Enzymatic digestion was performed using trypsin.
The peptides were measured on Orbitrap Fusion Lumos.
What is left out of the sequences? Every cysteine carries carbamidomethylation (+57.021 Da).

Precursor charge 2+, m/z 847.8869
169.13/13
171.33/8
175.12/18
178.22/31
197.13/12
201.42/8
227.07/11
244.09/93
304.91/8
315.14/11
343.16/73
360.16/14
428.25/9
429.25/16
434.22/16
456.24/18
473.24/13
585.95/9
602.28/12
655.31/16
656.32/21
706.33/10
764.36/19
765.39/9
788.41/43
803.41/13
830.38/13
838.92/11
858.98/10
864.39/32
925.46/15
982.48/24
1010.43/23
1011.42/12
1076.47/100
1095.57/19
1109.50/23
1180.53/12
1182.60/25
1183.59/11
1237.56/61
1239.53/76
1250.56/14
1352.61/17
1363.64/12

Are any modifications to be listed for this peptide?
None.

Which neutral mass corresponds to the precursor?
1693.759 Da, found by subtracting 1.00728 from the m/z and multiplying the difference by 2.

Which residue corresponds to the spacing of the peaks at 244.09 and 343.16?
With a residue mass of 99.07, valine (V) matches the gap of 99.07.

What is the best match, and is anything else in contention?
{"DQVIYPDSVEDMQR": "confident"}

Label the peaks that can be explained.
| m/z | ion |
|---|---|
| 175.12 | y1 |
| 227.07 | b2-NH3 |
| 244.09 | b2 |
| 343.16 | b3 |
| 428.25 | a4 |
| 434.22 | y3 |
| 456.24 | b4 |
| 602.28 | b5-NH3 |
| 864.39 | y7 |
| 1076.47 | y9 |
| 1239.53 | y10 |
| 1352.61 | y11 |